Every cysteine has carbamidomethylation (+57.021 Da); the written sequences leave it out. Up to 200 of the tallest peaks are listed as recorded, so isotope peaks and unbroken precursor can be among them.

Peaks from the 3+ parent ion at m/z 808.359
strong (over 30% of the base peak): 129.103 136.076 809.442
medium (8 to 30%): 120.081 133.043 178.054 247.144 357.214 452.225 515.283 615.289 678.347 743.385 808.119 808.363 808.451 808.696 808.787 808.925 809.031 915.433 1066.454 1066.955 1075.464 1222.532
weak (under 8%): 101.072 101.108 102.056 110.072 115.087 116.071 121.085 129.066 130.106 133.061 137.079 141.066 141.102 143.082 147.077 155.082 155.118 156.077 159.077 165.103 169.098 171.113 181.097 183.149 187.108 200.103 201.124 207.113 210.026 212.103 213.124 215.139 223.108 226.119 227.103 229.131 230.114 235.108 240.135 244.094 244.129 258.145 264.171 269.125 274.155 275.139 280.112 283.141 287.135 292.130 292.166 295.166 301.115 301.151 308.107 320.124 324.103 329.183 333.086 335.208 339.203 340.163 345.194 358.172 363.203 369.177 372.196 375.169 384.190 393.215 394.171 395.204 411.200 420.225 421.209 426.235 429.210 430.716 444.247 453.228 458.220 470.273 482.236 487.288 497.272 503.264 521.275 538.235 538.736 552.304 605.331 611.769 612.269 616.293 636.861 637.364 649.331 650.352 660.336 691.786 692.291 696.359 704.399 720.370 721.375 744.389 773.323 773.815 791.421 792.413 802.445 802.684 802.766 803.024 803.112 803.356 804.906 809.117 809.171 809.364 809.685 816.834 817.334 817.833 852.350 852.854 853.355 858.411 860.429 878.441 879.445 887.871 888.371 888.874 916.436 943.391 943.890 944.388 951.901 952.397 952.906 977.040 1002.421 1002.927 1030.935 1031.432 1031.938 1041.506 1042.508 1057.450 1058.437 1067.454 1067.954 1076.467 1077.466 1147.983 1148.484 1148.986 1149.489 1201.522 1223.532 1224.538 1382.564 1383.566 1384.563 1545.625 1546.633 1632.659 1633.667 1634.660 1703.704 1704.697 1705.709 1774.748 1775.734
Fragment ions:
395.20,y3
452.23,y4
615.29,y5
743.39,y6
372.20,y6++
858.41,y7
915.43,y8
458.22,y8++
1075.46,y9
538.24,y9++
1222.53,y10
611.77,y10++
1382.56,y11
691.79,y11++
1545.63,y12
773.32,y12++
1632.66,y13
816.83,y13++
1703.70,y14
852.35,y14++
1774.75,y15
887.87,y15++
951.90,y16++
1002.42,y17++
1030.94,y18++
1066.45,y19++
1147.98,y20++
292.17,b2
363.20,b3
420.23,b4
521.28,b5
649.33,b6
720.37,b7
878.44,b9
1041.51,b10
1201.52,b11
1057.45,y9-H2O
1058.44,y9-NH3
943.39,y16-NH3++
274.16,b2-H2O
275.14,b2-NH3
345.19,b3-H2O
503.26,b5-H2O
860.43,b9-H2O
430.72,b9-H2O++
101.11,a1
264.17,a2
335.21,a3
802.68,prec-NH3+++
808.36,prec+++
115.09,AA-CO internal
129.07,AG internal
141.07,GT-H2O internal
143.08,AA internal
159.08,GT internal
200.10,QA internal
207.11,YA-CO internal
212.10,TQ-H2O internal
230.11,TQ internal
235.11,YA internal
244.13,DK internal
269.13,GTQ-H2O internal
280.11,CF-CO internal
283.14,TQA-H2O internal
287.14,GTQ internal
292.13,YAG internal
301.15,TQA internal
308.11,CF internal
324.10,YC internal
333.09,CGD internal
358.17,AGTQ internal
101.07,Q immonium
120.08,F immonium
133.04,C(cam) immonium
136.08,Y immonium
121.09,F immonium isotope
137.08,Y immonium isotope
453.23,y4 isotope
538.74,y9++ isotope
612.27,y10++ isotope
616.29,y5 isotope
692.29,y11++ isotope
721.38,b7 isotope
744.39,y6 isotope
803.02,prec-NH3+++ isotope
803.36,prec-NH3+++ 2nd isotope
808.70,prec+++ isotope
809.03,prec+++ 2nd isotope
809.36,prec+++ 3rd isotope
817.33,y13++ isotope
817.83,y13++ 2nd isotope
852.85,y14++ isotope
853.36,y14++ 2nd isotope
879.45,b9 isotope
888.37,y15++ isotope
888.87,y15++ 2nd isotope
916.44,y8 isotope
943.89,y16-NH3++ isotope
944.39,y16-NH3++ 2nd isotope
952.40,y16++ isotope
952.91,y16++ 2nd isotope
1002.93,y17++ isotope
1031.43,y18++ isotope
1031.94,y18++ 2nd isotope
1042.51,b10 isotope
1066.96,y19++ isotope
1067.45,y19++ 2nd isotope
1067.95,y19++ 3rd isotope
1076.47,y9 isotope
1077.47,y9 2nd isotope
1148.48,y20++ isotope
1148.99,y20++ 2nd isotope
1149.49,y20++ 3rd isotope
1223.53,y10 isotope
1224.54,y10 2nd isotope
1383.57,y11 isotope
1384.56,y11 2nd isotope
1546.63,y12 isotope
1633.67,y13 isotope
1634.66,y13 2nd isotope
1704.70,y14 isotope
1705.71,y14 2nd isotope
Leading candidate: KYAGTQAASYCFCGDKYGRYG (99%)
PTMs: only the fixed ones
Calculated mass: 2422.0471 Da
Explained intensity: 52%
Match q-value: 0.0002
Order taken from the database: R19-G21

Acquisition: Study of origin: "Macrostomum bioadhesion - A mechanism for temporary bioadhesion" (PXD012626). The biological material was derived from Macrostomum lignano. Sample conditions: strain: DV1; material: tail tissue; extract: deglycosylated. The proteins had been digested by Lys-N. The fragmentation method was HCD, and the measurements were made on Q Exactive.